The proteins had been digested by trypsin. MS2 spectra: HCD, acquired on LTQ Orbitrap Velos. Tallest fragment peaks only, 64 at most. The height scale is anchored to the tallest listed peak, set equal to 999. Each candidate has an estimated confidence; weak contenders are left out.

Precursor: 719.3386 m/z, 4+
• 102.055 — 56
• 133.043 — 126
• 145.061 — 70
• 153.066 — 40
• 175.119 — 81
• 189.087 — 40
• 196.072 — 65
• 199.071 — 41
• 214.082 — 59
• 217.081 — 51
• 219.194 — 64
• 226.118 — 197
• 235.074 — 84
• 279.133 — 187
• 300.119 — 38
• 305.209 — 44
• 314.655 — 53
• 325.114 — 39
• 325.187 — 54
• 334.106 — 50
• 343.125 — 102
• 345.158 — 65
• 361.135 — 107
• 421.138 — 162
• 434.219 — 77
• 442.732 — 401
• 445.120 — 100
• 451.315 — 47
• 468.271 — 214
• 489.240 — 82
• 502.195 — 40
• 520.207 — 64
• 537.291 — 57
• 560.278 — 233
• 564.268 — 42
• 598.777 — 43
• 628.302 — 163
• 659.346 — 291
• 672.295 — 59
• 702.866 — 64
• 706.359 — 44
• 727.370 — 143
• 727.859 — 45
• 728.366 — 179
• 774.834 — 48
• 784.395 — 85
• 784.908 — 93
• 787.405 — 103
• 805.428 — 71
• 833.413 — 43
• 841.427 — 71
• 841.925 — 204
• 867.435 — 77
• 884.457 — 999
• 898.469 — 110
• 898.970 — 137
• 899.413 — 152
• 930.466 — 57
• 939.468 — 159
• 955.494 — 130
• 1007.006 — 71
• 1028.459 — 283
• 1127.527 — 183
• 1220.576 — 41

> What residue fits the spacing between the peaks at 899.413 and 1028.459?
Gap: 129.046 | Match: glutamate (E) | Residue mass: 129.043

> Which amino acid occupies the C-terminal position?
The residue is arginine (R).

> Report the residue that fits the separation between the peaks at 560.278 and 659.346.
Subtraction gives 99.068, which matches the residue mass of valine (V) (99.068).

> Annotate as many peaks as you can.
102.055: immonium E
133.043: immonium C(cam)
175.119: y1
226.118: internal-PQ
235.074: internal-SM(ox)
305.209: cleaved tag
325.187: internal-PQV
334.106: internal-M(ox)AD
345.158: internal-C(cam)LA
421.138: internal-SM(ox)AD
434.219: y8-NH3^2
442.732: y8^2
468.271: b1
489.240: y4
560.278: y5
628.302: b2
659.346: y6
727.370: b3
784.395: b4
787.405: y7
867.435: y8-NH3
884.457: y8
899.413: b5
955.494: y9
1028.459: b6
1127.527: b7

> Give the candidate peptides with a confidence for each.
(itraq8)-YC(cam)VGDEVSM(ox)ADVC(cam)LAPQVANAER
Confidence: near certain

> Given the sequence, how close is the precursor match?
The calculated value is m/z 719.3398, and the resulting error is -1.7 ppm.

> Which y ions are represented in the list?
y1, y4, y5, y6, y7, y8 and y9.

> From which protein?
Maleylacetoacetate isomerase (Gstz1, P57113, Rattus norvegicus), residues 153 to 175.

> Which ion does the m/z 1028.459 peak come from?
At m/z 1028.459: b6, corresponding to the first 6 residues (YCVGDE), charge 1+.